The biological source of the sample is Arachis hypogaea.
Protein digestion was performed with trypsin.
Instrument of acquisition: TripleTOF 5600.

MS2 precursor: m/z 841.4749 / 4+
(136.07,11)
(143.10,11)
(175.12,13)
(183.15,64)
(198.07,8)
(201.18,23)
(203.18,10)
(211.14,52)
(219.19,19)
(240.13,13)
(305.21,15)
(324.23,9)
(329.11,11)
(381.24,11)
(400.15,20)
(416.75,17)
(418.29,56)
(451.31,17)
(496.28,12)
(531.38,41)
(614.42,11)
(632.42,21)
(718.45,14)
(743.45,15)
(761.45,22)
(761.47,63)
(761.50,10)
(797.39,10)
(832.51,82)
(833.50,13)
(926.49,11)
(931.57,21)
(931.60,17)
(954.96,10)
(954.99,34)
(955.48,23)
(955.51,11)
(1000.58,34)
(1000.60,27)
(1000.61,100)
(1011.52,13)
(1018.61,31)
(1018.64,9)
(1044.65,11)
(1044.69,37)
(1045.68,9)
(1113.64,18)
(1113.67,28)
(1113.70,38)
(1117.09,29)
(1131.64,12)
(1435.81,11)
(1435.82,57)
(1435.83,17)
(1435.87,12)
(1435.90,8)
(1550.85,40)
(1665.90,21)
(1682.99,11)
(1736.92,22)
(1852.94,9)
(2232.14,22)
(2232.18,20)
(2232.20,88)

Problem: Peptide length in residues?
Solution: Length: 26 residues.

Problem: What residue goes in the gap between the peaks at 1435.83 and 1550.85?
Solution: The spacing of 115.02 matches asparagine (N) with deamidation, whose residue mass is 115.03.

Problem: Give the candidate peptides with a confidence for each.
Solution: (itraq8)-LLTEAVSIPIIGDADN(deam)GYGNPINLK(itraq8)R
ID confidence: fairly confident

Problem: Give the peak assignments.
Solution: 2232.20 -> y18; 832.51 -> b5; 183.15 -> int(IP-CO); 761.47 -> b4; 418.29 -> b1; 211.14 -> int(IP); 531.38 -> b2; 1550.85 -> y11; 1044.69 -> y6; 954.99 -> y15^2+; 1018.61 -> b7; 1113.67 -> b8-H2O; 1000.60 -> b7-H2O; 1736.92 -> y13; 931.57 -> b6; 632.42 -> b3; 1665.90 -> y12; 1435.83 -> y10; 305.21 -> tag ion; 743.45 -> b4-H2O; 1011.52 -> y16^2+; 175.12 -> y1; 136.07 -> imm(Y); 614.42 -> b3-H2O; 926.49 -> y14^2+; 324.23 -> int(IPI)